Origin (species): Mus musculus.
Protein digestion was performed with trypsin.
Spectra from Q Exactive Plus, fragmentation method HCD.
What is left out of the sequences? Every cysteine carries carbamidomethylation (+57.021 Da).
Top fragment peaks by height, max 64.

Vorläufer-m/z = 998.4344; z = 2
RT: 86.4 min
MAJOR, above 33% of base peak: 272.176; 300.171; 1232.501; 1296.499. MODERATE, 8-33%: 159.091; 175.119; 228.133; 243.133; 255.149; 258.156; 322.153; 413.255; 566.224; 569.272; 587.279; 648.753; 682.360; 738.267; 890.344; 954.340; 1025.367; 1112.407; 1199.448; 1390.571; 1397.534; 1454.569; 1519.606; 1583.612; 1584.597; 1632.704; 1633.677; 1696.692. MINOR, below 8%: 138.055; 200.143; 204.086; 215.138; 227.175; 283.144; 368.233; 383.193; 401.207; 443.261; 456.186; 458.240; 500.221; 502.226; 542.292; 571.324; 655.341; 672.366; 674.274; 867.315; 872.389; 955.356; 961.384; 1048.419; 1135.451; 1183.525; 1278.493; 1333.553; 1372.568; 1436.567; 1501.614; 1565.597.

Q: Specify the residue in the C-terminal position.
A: Arginine (R)

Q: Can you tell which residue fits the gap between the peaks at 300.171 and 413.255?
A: For a gap of 113.084, the match is leucine or isoleucine (L/I), with residue mass 113.084.

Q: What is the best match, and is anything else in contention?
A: WLLEGTPSSASEGDEDM(ox)R, 0.99

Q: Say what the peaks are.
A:
- immonium W, 159.09
- y1, 175.12
- LE-CO internal, 215.14
- LL internal, 227.18
- LE internal, 243.13
- y2-CH4SO, 258.16
- a2, 272.18
- b2, 300.17
- y2, 322.15
- b3, 413.26
- y4-CH4SO, 502.23
- b4, 542.29
- y4, 566.22
- y12++, 648.75
- y6-CH4SO, 674.27
- b6-H2O, 682.36
- y6, 738.27
- y7, 867.32
- y8-CH4SO, 890.34
- y8, 954.34
- y9-CH4SO, 961.38
- y10-CH4SO, 1048.42
- y10, 1112.41
- y11-CH4SO, 1135.45
- y11, 1199.45
- y12-CH4SO, 1232.50
- y12-H2O, 1278.49
- y12, 1296.50
- y13-CH4SO, 1333.55
- y14-CH4SO, 1390.57
- y13, 1397.53
- y14-H2O, 1436.57
- y14, 1454.57
- y15-CH4SO, 1519.61
- y15-H2O, 1565.60
- y15, 1583.61
- y16-CH4SO, 1632.70
- y16, 1696.69

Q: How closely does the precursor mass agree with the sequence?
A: Since the calculated m/z is 998.4337, the error works out to +0.7 ppm.